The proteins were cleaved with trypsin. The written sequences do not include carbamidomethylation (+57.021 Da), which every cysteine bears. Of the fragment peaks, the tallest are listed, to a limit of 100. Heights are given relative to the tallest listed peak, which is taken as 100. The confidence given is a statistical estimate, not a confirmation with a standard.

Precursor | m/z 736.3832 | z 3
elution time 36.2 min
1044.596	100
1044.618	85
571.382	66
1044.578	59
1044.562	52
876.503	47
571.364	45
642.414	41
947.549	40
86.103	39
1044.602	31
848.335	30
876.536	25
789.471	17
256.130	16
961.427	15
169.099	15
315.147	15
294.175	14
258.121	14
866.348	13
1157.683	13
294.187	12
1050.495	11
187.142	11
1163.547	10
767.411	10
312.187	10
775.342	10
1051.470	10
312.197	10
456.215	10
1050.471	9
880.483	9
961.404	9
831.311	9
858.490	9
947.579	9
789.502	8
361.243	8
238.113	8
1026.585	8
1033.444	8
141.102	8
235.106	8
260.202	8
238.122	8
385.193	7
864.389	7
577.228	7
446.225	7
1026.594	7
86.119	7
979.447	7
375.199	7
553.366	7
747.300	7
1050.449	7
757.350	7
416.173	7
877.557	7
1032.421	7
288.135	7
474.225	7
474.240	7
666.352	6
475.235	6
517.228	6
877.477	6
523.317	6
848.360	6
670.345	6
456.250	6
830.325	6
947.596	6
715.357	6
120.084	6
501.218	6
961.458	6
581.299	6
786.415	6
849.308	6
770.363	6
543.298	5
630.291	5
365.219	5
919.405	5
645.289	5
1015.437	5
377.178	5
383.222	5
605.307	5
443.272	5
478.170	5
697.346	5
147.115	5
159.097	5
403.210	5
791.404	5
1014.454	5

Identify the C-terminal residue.
K = lysine.

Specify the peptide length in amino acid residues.
Length: 21 residues.

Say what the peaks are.
y1 147.12 | b2 258.12 | b3 315.15 | y3 361.24 | int(ASFA) 377.18 | y5-H2O 553.37 | y5 571.38 | b5 577.23 | y6 642.41 | b7-H2O 747.30 | y7 789.50 | b8-H2O 848.34 | y8-H2O 858.49 | b8 866.35 | y8 876.50 | y9 947.55 | b9-H2O 961.43 | b9 979.45 | y10-H2O 1026.59 | y10 1044.60 | b10 1050.47 | b10 13C 1051.47 | y11 1157.68 | b11 1163.55

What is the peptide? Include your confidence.
WAGMMSTTLALPASFAPLTLK, probability 0.99